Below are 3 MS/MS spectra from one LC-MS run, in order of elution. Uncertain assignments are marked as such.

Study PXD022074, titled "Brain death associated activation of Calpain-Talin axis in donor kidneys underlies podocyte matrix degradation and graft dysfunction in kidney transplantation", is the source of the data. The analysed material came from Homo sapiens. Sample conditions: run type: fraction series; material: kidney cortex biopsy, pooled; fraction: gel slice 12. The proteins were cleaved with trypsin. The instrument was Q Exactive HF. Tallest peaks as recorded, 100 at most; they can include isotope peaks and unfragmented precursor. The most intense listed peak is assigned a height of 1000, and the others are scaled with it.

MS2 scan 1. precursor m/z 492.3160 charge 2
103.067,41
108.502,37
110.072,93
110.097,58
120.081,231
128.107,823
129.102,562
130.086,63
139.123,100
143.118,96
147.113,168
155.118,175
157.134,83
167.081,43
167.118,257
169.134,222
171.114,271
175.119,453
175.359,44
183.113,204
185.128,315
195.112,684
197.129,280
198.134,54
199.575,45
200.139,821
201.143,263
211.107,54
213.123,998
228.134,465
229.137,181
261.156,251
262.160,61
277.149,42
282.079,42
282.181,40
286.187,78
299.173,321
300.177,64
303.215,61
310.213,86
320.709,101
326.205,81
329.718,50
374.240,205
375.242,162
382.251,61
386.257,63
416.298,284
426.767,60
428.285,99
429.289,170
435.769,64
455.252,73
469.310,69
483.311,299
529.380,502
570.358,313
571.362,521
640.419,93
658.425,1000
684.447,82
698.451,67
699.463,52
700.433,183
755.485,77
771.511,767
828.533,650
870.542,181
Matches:
* [+42.0106]-IGIEIIKR, medium, 80%
Neutral mass: 982.617 Da
Annotation: y1+ (175.119), y2+ (303.215), y3+ (416.298), y4+ (529.380), y5+ (658.425), y5++ (329.718), y6+ (771.511), y6++ (386.257), y7+ (828.533), b2+ (213.123), b3+ (326.205), b4+ (455.252), y2-NH3+ (286.187), y5-H2O+ (640.419), y5-H2O++ (320.709), b2-H2O+ (195.112), a1+ (128.107), a2+ (185.128), parent-H2O++ (483.311), int. GI-CO (143.118), int. GI (171.114)

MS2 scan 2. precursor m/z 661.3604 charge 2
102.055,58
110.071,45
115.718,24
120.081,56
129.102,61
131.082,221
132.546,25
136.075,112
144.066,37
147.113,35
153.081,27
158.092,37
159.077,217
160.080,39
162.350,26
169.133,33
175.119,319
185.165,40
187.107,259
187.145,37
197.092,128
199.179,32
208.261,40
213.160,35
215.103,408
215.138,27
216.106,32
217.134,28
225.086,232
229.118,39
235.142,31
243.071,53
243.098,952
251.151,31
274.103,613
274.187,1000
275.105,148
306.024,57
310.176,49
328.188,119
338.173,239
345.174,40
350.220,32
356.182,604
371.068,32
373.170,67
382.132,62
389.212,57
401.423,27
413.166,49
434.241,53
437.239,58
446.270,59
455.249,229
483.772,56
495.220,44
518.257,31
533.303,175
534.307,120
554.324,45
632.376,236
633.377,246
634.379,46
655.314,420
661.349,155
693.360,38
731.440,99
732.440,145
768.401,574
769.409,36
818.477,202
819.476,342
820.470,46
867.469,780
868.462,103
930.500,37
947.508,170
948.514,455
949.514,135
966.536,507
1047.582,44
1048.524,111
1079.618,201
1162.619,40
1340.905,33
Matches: no confident match
Neutral mass: 1320.706 Da

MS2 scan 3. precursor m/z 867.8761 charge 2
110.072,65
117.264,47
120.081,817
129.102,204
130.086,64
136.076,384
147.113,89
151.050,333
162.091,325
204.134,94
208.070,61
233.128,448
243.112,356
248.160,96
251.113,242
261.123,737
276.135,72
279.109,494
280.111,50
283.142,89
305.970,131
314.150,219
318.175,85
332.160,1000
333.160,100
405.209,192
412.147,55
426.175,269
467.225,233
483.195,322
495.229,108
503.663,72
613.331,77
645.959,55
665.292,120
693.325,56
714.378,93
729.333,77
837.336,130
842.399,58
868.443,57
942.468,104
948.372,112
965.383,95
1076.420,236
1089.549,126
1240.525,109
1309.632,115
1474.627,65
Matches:
* [+42.0106]-FAAYFQQGDMESNGK, medium, 80%
Neutral mass: 1733.738 Da
Annotation: y1+ (147.113), y2+ (204.134), y3+ (318.175), y4+ (405.209), y6+ (665.292), y8+ (837.336), y11+ (1240.525), y13+ (1474.627), b2+ (261.123), b3+ (332.160), y1-H2O+ (129.102), y1-NH3+ (130.086), y9-NH3+ (948.372), b2-H2O+ (243.112), b3-H2O+ (314.150), a1+ (162.091), a2+ (233.128), int. FQ (276.135), F immonium (120.081), Y immonium (136.076), b3+ iso1 (333.160)